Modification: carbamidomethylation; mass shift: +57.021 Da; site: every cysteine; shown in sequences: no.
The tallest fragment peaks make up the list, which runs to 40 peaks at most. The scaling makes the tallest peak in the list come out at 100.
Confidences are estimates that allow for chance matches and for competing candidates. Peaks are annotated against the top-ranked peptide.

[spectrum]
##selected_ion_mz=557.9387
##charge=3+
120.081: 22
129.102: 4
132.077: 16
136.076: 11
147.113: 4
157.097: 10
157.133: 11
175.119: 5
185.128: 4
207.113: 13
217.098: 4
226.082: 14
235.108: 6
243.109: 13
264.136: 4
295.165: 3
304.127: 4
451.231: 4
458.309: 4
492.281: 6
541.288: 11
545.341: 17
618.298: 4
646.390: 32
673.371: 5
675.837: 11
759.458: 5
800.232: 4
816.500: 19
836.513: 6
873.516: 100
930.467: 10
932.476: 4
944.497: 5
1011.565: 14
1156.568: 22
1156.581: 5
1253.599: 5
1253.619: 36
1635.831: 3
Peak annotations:
147.113 → y1
673.371 → y5
1156.568 → y10
1253.619 → y11
675.837 → y12++
235.108 → b2
129.102 → y1-H2O
217.098 → b2-H2O
304.127 → b3-H2O
207.113 → a2
120.081 → imm(F)
Assignment: FSSPPPN[Deamidated]AAEFEIHK
Chance of being right: 95%
Other contenders: none
Modified residues: deamidation on N7 | Calculated mass: 1670.7940 Da | Share of listed intensity explained: 28% | Precursor neutral mass: 1670.794 Da | Residues the ladder does not order: F1-S2, P6-E10, F11-H14

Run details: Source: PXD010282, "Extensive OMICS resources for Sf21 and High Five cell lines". The study's record names Spodoptera frugiperda and Trichoplusia ni. Sample conditions: strain: High Five; material: cells; extract: tryptic peptides, high pH reversed-phase prefractionated; method: MaxQuant Andromeda peak list, HCD FTMS. Protease used: trypsin. Fragment peaks have been charge-reduced to 1+ wherever their charge could be determined.